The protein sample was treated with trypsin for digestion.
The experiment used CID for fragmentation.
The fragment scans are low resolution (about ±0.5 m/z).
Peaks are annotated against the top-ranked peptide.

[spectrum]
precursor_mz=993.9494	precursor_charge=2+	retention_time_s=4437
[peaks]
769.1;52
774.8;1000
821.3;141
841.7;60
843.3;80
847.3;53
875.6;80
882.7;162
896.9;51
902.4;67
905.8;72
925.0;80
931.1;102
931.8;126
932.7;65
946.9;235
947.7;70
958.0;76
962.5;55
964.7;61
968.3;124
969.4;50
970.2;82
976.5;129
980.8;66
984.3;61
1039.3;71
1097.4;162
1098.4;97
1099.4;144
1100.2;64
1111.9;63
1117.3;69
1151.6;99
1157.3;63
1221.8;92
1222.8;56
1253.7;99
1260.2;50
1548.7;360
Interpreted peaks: 821.3: y7 | 968.3: y8 +F | 1039.3: y9 +A | 931.1: b10-NH3 | 969.4: y8 isotope
Candidates, best first:
1. LATGSDDNCAAFFEGPPFK, low
Precursor neutral mass: 1985.884 Da